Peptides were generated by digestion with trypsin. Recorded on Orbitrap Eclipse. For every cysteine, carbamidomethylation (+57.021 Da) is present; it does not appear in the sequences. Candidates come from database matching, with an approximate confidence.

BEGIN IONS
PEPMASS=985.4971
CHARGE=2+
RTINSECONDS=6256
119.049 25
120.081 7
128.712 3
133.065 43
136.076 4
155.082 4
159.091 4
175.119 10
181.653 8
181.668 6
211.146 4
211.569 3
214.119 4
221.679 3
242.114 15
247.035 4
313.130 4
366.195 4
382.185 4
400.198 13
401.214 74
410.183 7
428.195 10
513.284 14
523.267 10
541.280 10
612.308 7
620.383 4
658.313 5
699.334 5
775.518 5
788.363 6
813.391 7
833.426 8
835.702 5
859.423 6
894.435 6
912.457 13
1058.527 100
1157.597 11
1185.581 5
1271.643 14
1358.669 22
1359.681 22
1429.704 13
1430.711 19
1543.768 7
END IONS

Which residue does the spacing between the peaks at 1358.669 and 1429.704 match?
The residue matching the gap of 71.035 is alanine (A), residue mass 71.037.

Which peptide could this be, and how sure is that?
PGSWLASNVPGAGFLDPER
Confidence: fairly high

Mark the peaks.
175.119 y1, 401.214 y3, 833.426 y7, 1058.527 y10, 1157.597 y11, 1271.643 y12, 1358.669 y13, 1429.704 y14, 155.082 b2, 242.114 b3, 428.195 b4, 541.280 b5, 612.308 b6, 813.391 b8, 912.457 b9, 410.183 b4-H2O, 523.267 b5-H2O, 214.119 a3, 400.198 a4, 513.284 a5, 120.081 imm F, 159.091 imm W, 1359.681 y13 isotope, 1430.711 y14 isotope

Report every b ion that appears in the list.
b2, b3, b4, b5, b6, b8 and b9.

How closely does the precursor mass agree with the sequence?
The mass error is +5.2 ppm, as the calculated m/z is 985.4920.